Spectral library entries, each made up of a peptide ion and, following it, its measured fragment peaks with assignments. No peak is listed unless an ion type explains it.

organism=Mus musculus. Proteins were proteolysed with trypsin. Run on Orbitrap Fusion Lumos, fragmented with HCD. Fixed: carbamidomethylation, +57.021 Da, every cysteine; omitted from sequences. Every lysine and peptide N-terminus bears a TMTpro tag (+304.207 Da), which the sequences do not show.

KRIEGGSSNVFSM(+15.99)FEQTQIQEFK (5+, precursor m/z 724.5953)
mass=101.071, height=14 (imm. Q);
mass=102.055, height=3 (imm. E);
mass=120.081, height=75 (imm. F);
mass=212.103, height=11 (internal QT-H2O);
mass=214.155, height=3 (internal QI-CO);
mass=230.114, height=18 (internal QT);
mass=235.075, height=7 (internal SM(+15.99));
mass=240.098, height=8 (internal EQ-H2O);
mass=242.150, height=8 (internal QI);
mass=249.123, height=6 (internal FE-CO);
mass=258.109, height=8 (internal EQ);
mass=267.116, height=3 (internal M(+15.99)F-CO);
mass=277.118, height=9 (internal FE);
mass=295.111, height=5 (internal M(+15.99)F);
mass=299.698, height=5 (y2^2);
mass=305.214, height=6 (whole tag);
mass=364.132, height=4 (internal FSM(+15.99)-H2O);
mass=382.143, height=7 (internal FSM(+15.99));
mass=405.177, height=5 (internal FEQ);
mass=419.244, height=11 (y4-H2O^2);
mass=451.320, height=63 (y1);
mass=511.186, height=4 (internal SM(+15.99)FE);
mass=513.304, height=46 (b9^3);
mass=546.326, height=47 (b10^3);
mass=568.376, height=3 (b4^2);
mass=595.349, height=18 (b11^3);
mass=595.683, height=23 (b11^3 13C);
mass=598.389, height=63 (y2);
mass=624.360, height=23 (b12^3);
mass=624.694, height=30 (b12^3 13C);
mass=673.371, height=7 (b13^3);
mass=709.420, height=8 (y3-H2O);
mass=712.428, height=5 (b8^2);
mass=722.393, height=4 (b14^3);
mass=727.432, height=36 (y3);
mass=760.943, height=3 (b9-NH3^2);
mass=765.411, height=7 (b15^3);
mass=769.452, height=100 (b9^2);
mass=818.986, height=67 (b10^2);
mass=837.481, height=7 (y4-H2O);
mass=838.464, height=21 (y4-NH3);
mass=855.491, height=33 (y4);
mass=892.519, height=29 (b11^2);
mass=927.031, height=18 (b12-H2O^2);
mass=936.036, height=20 (b12^2);
mass=968.571, height=13 (y5);
mass=1000.551, height=4 (b13-H2O^2);
mass=1009.556, height=15 (b13^2);
mass=1147.607, height=5 (b15^2)
Estimated confidence: 0.99

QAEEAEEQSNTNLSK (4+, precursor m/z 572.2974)
mass=101.071, height=4 (imm. Q);
mass=102.055, height=24 (imm. E);
mass=173.092, height=5 (internal AE-CO);
mass=183.077, height=4 (internal AE-H2O);
mass=198.088, height=4 (internal QS-H2O);
mass=200.140, height=2 (internal NL-CO);
mass=201.087, height=17 (internal AE);
mass=216.098, height=10 (internal QS);
mass=228.135, height=4 (internal NL);
mass=240.098, height=10 (internal EQ-H2O);
mass=241.082, height=13 (internal EE-H2O);
mass=258.109, height=6 (internal EQ);
mass=259.093, height=11 (internal EE);
mass=269.680, height=4 (y2^2);
mass=305.215, height=7 (whole tag);
mass=312.118, height=6 (internal AEE-H2O);
mass=330.129, height=6 (internal AEE);
mass=369.141, height=10 (internal EEQ-H2O);
mass=387.152, height=3 (internal EEQ);
mass=405.280, height=3 (a1);
mass=433.274, height=41 (b1);
mass=451.321, height=69 (y1);
mass=458.190, height=3 (internal AEEQ);
mass=476.317, height=3 (a2);
mass=487.285, height=6 (b2-NH3);
mass=504.312, height=46 (b2);
mass=520.343, height=3 (y2-H2O);
mass=538.354, height=100 (y2);
mass=605.360, height=3 (a3);
mass=633.355, height=47 (b3);
mass=633.424, height=3 (y3-H2O);
mass=651.438, height=21 (y3);
mass=734.403, height=4 (a4);
mass=748.456, height=4 (y4-NH3);
mass=762.398, height=48 (b4);
mass=765.482, height=10 (y4);
mass=815.424, height=3 (b5-H2O);
mass=833.436, height=23 (b5);
mass=849.504, height=3 (y5-NH3);
mass=866.530, height=5 (y5);
mass=962.476, height=14 (b6);
mass=963.555, height=2 (y6-NH3);
mass=980.573, height=4 (y6);
mass=1091.522, height=7 (b7);
mass=1219.581, height=4 (b8)
Estimated confidence: 0.99

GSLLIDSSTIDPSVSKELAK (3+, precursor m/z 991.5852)
mass=201.124, height=3 (internal SL);
mass=305.215, height=16 (whole tag);
mass=362.236, height=9 (b1);
mass=421.272, height=3 (a2);
mass=449.269, height=17 (b2);
mass=451.320, height=27 (y1);
mass=522.357, height=20 (y2);
mass=534.357, height=7 (a3);
mass=562.353, height=40 (b3);
mass=598.896, height=4 (y5^2);
mass=635.443, height=16 (y3);
mass=642.414, height=11 (y6^2);
mass=647.441, height=7 (a4);
mass=675.437, height=69 (b4);
mass=691.950, height=4 (y7^2);
mass=760.527, height=3 (a5);
mass=762.464, height=4 (internal SKEL);
mass=764.486, height=15 (y4);
mass=774.984, height=5 (y9-H2O^2);
mass=783.990, height=100 (y9^2);
mass=788.521, height=29 (b5);
mass=803.496, height=4 (internal PSVSK);
mass=841.503, height=7 (y10^2);
mass=903.548, height=43 (b6);
mass=932.539, height=10 (internal PSVSKE);
mass=948.565, height=3 (y12^2);
mass=985.578, height=6 (precursor-H2O^3);
mass=1035.599, height=8 (y14^2);
mass=1059.599, height=4 (b8-H2O);
mass=1077.610, height=8 (b8);
mass=1093.110, height=4 (y15^2);
mass=1160.651, height=13 (b9-H2O);
mass=1169.664, height=6 (b17^2);
mass=1178.658, height=6 (b9);
mass=1196.782, height=4 (y5);
mass=1226.195, height=4 (b18^2);
mass=1273.730, height=5 (b10-H2O);
mass=1283.822, height=13 (y6);
mass=1291.748, height=4 (b10);
mass=1406.774, height=44 (b11);
mass=1566.968, height=17 (y9);
mass=1681.992, height=5 (y10)
Estimated confidence: 0.99